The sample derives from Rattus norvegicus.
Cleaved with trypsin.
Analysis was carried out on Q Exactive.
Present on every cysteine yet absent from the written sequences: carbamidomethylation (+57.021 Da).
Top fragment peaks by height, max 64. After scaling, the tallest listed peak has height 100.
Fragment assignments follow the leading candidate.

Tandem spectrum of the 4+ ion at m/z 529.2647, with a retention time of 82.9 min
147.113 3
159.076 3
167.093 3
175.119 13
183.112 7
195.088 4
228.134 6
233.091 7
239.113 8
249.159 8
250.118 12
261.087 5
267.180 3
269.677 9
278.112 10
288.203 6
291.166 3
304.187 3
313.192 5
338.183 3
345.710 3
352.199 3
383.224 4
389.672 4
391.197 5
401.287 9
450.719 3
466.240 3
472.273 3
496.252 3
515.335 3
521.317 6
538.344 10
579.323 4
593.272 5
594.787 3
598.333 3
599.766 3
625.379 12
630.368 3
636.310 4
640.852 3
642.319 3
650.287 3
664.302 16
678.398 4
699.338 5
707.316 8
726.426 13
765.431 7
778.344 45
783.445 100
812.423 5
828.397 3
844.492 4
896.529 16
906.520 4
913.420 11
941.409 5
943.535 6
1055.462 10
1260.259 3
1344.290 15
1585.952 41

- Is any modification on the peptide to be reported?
  No modification to report.

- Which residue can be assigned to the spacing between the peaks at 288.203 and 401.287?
  Difference 113.084, in line with leucine or isoleucine (L/I) (residue mass 113.084).

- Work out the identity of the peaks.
  * 175.119 = y1
* 288.203 = y2
* 401.287 = y3
* 538.344 = y4
* 269.677 = y4^2
* 625.379 = y5
* 313.192 = y5^2
* 726.426 = y6
* 783.445 = y7
* 896.529 = y8
* 664.302 = b6
* 778.344 = b7
* 389.672 = b7^2
* 941.409 = b8
* 1055.462 = b9
* 521.317 = y4-17
* 304.187 = y5-18^2
* 765.431 = y7-18
* 383.224 = y7-18^2
* 636.310 = a6
* 913.420 = a8
* 159.076 = int GT
* 250.118 = int NY-28
* 278.112 = int NY
* 338.183 = int SHL
* 391.197 = int NYL

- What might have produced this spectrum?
  AGSRYENYNYLGTSHLLR
Probability correct: 99%
Alternative assignments: none found